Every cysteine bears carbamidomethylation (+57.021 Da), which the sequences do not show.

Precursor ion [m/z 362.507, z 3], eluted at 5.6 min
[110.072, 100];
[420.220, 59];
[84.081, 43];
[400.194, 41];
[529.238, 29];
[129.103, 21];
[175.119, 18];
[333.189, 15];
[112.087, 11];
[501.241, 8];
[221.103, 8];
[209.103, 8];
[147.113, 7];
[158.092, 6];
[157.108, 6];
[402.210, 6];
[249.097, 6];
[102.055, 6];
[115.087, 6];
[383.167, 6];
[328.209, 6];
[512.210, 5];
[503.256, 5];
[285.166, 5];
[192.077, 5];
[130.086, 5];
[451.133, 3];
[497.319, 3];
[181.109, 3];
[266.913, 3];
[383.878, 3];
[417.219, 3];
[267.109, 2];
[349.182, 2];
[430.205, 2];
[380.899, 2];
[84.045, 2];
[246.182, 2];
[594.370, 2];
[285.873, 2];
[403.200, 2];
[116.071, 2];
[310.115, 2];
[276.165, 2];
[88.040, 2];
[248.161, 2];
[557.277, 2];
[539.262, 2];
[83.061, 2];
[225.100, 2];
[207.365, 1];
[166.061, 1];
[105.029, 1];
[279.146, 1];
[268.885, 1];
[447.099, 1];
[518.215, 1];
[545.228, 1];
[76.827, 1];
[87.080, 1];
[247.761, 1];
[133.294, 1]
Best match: RQDEHSGTR
Probability: 99%
Modifications: none
Molecular formula: C41H68N18O17
Bond coverage: 7 of 8
Protein: Ras-related protein Rab-34, isoform NARR (RAB34, P0DI83)
Protein positions: 146-154
Protein's organism: Homo sapiens
Fragment annotation: imm. E-H2O (84.045), imm. D (88.040), imm. E (102.055), imm. H (110.072), imm. R-NH3 (112.087), y1-H2O (157.108), y1-NH3 (158.092), y1 (175.119), int(HS) (225.100), int(EH-H2O) (249.097), int(EH) (267.109), y2 (276.165), y5 2+ (279.146), b2 (285.166), y3 (333.189), b3-NH3 (383.167), b3 (400.194), y4-H2O (402.210), y4-NH3 (403.200), y4 (420.220), a4 (501.241), b4-NH3 (512.210), b4 (529.238), y5-H2O (539.262), y5 (557.277)

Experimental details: The sample material stems from Homo sapiens. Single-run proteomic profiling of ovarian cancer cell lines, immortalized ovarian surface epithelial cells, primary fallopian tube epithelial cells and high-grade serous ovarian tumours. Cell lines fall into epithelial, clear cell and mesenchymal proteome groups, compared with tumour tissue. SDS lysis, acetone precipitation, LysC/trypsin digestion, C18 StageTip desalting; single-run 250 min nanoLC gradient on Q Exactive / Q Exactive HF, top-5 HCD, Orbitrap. Cleaved with trypsin. MS2 fragmentation method: HCD.